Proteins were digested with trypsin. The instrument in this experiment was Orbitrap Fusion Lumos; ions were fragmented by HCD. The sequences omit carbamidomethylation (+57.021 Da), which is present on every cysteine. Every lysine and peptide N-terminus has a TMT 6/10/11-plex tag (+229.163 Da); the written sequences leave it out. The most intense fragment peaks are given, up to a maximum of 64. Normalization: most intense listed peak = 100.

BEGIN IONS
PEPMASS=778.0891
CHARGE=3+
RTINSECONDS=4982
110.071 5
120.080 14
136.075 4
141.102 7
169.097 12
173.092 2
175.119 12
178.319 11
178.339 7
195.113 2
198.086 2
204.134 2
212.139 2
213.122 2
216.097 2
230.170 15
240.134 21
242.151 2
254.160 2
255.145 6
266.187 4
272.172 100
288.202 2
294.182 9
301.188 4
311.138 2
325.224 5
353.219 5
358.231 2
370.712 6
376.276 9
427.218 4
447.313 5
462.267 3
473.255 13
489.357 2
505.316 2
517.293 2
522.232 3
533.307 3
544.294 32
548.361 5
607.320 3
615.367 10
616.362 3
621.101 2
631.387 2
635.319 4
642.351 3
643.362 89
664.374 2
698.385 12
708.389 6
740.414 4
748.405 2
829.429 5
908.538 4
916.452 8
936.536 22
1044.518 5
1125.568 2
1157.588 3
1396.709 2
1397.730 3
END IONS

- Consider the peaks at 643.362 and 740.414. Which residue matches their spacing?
  Gap 97.052: proline (P), residue mass 97.053.

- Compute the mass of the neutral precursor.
  It comes to 2331.245 Da, via (m/z − 1.00728) × 3.

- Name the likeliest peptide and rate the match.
  QDAVPPVPAALQSMPTLDPR, probability 99%

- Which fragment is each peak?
  int PA-CO 141.102 | int PA 169.097 | y1 175.119 | int PP 195.113 | int QS-H2O 198.086 | int QS 216.097 | whole tag 230.170 | int PAA 240.134 | int LQ 242.151 | y2-H2O 254.160 | y2-NH3 255.145 | y2 272.172 | int VPP 294.182 | int PAAL 353.219 | b1 358.231 | int PTLD 427.218 | b2 473.255 | int PPVPAA 533.307 | b3 544.294 | a4 615.367 | b4 643.362 | y6 698.385 | b5 740.414 | y14 2+ 748.405 | y7 829.429 | a7 908.538 | y8 916.452 | b7 936.536 | y9 1044.518 | y10 1157.588 | y13 1396.709

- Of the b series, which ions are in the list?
  b1, b2, b3, b4, b5 and b7.

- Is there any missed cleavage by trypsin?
  None.